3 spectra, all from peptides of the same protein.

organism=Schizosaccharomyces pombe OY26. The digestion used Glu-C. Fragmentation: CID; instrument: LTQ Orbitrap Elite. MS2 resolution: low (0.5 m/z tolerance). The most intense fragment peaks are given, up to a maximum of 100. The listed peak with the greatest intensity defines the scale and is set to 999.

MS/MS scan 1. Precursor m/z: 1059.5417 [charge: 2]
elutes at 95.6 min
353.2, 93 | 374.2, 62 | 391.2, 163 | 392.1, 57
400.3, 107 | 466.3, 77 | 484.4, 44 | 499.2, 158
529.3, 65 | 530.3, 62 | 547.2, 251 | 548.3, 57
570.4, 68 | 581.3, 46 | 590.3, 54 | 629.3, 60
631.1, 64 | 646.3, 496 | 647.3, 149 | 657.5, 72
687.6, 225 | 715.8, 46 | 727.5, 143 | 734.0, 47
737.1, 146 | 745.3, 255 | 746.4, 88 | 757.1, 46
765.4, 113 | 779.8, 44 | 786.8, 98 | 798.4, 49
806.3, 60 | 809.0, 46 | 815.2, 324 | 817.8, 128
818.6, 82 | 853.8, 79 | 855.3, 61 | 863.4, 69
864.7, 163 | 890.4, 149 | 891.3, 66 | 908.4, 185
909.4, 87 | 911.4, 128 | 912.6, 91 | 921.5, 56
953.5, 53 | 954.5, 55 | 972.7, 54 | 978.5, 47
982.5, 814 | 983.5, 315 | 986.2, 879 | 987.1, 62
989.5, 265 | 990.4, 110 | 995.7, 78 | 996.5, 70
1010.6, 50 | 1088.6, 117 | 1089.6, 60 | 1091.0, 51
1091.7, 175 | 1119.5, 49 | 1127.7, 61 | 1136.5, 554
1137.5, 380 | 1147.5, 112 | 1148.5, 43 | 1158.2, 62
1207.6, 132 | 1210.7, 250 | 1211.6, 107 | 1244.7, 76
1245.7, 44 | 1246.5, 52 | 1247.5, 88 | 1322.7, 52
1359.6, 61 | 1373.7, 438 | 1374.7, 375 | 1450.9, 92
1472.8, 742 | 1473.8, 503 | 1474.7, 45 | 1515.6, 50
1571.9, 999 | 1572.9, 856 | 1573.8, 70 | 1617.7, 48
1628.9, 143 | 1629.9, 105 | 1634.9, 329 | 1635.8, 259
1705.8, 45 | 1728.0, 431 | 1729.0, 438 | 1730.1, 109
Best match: VIISAPSKDAPMYVVGVNEE
Probability: 0.99
Peak labels:
- 374.2: y(3)-NH3+
- 391.2: y(3)+
- 392.1: y(3)+ M+1
- 466.3: b(5)-H2O+
- 484.4: b(5)+
- 529.3: y(5)-H2O+
- 547.2: y(5)+
- 548.3: y(5)+ M+1
- 581.3: b(6)+
- 629.3: y(6)-NH3+
- 646.3: y(6)+
- 647.3: y(6)+ M+1
- 687.6: b(13)++
- 737.1: b(14)++
- 745.3: y(7)+
- 746.4: y(7)+ M+1
- 815.2: b(16)++
- 817.8: y(15)++
- 864.7: b(17)++
- 890.4: y(8)-H2O+
- 908.4: y(8)+
- 909.4: y(8)+ M+1
- 911.4: b(9)+
- 912.6: b(9)+ M+1
- 953.5: y(18)++
- 982.5: b(10)+
- 983.5: b(10)+ M+1
- 986.2: b(19)++
- 1119.5: y(10)-NH3+
- 1136.5: y(10)+
- 1137.5: y(10)+ M+1
- 1207.6: y(11)+
- 1210.7: b(12)+
- 1211.6: b(12)+ M+1
- 1322.7: y(12)+
- 1373.7: b(13)+
- 1374.7: b(13)+ M+1
- 1472.8: b(14)+
- 1473.8: b(14)+ M+1
- 1571.9: b(15)+
- 1572.9: b(15)+ M+1
- 1617.7: y(15)-NH3+
- 1628.9: b(16)+
- 1629.9: b(16)+ M+1
- 1634.9: y(15)+
- 1635.8: y(15)+ M+1
- 1705.8: y(16)+
- 1728.0: b(17)+
- 1729.0: b(17)+ M+1

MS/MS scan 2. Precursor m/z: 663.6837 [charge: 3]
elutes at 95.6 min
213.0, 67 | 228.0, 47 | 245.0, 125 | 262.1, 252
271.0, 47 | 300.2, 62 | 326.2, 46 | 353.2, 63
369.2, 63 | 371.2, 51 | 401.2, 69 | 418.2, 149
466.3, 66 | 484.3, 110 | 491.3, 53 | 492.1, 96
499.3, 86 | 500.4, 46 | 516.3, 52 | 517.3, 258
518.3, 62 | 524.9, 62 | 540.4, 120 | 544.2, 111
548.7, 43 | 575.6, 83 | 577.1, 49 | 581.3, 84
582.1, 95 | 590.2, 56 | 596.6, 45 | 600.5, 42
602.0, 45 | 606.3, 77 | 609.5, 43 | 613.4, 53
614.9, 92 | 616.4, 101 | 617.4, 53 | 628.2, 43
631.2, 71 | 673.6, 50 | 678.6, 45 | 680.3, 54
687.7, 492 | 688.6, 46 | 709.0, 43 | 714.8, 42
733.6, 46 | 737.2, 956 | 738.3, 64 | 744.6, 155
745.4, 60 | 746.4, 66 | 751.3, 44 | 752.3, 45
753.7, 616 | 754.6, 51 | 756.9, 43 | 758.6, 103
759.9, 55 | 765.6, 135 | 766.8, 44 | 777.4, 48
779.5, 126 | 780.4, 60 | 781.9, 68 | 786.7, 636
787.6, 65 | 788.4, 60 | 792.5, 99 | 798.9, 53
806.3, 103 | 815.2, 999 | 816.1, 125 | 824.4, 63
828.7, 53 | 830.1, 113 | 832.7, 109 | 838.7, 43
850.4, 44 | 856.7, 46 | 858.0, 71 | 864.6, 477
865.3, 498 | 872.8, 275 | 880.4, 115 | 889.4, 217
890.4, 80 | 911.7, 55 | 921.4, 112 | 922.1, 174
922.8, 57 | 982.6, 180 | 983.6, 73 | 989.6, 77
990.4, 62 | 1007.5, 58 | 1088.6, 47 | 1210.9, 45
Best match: VIISAPSKDAPMYVVGVNE
Probability: 0.99
Peak labels:
- 245.0: y(2)-NH3+
- 262.1: y(2)+
- 326.2: b(3)+
- 401.2: y(4)-NH3+
- 418.2: y(4)+
- 466.3: b(5)-H2O+
- 484.3: b(5)+
- 492.1: b(10)++
- 499.3: y(5)-H2O+
- 517.3: y(5)+
- 518.3: y(5)+ M+1
- 540.4: b(11)++
- 581.3: b(6)+
- 616.4: y(6)+
- 617.4: y(6)+ M+1
- 687.7: b(13)++
- 737.2: b(14)++
- 744.6: y(14)-H2O++
- 753.7: y(14)++
- 779.5: y(7)+
- 780.4: y(7)+ M+1
- 786.7: b(15)++
- 815.2: b(16)++
- 832.7: y(16)++
- 864.6: b(17)++
- 889.4: y(17)++
- 911.7: b(9)+
- 921.4: b(18)++
- 982.6: b(10)+
- 983.6: b(10)+ M+1
- 1007.5: y(9)+

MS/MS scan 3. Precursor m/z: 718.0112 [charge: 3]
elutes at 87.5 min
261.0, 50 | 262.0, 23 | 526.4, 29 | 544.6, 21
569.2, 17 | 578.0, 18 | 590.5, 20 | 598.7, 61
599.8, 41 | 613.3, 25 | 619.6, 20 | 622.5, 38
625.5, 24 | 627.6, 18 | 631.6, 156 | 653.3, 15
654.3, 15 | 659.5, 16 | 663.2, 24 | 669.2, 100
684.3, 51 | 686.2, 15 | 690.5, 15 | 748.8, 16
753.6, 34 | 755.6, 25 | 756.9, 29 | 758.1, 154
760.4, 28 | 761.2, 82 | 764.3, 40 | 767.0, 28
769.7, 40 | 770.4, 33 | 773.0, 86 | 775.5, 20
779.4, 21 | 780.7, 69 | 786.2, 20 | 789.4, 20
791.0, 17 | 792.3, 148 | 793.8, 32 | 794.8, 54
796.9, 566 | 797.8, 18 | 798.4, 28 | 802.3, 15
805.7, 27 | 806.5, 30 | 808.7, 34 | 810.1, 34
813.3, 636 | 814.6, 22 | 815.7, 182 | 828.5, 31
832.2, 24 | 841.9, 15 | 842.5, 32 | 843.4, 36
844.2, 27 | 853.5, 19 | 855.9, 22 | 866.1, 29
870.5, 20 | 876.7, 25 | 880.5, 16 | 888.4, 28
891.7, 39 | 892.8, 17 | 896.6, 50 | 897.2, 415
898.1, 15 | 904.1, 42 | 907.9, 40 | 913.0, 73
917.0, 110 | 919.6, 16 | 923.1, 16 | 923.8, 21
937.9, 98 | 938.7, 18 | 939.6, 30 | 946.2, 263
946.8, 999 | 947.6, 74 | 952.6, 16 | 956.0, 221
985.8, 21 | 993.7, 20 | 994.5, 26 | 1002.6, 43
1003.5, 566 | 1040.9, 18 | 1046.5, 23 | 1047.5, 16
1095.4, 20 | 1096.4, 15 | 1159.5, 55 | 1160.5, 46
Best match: ERDPADIKWSTSGADYVIE
Probability: 0.99
Peak labels:
- 261.0: y(2)+
- 631.6: b(17)+++
- 684.3: b(6)+
- 758.1: b(14)++
- 792.3: y(14)++
- 815.7: b(15)++
- 897.2: b(16)++
- 937.9: b(17)-NH3++ or b(17)-H2O++
- 946.8: b(17)++
- 1003.5: b(18)++

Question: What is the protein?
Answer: Glyceraldehyde-3-phosphate dehydrogenase 1 (tdh1, P78958).

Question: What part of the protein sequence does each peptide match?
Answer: ERDPADIKWSTSGADYVIE (79-97), VIISAPSKDAPMYVVGVNE (119-137), VIISAPSKDAPMYVVGVNEE (119-138).

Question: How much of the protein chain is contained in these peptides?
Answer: Sequence coverage is 12% (39 of 336 residues).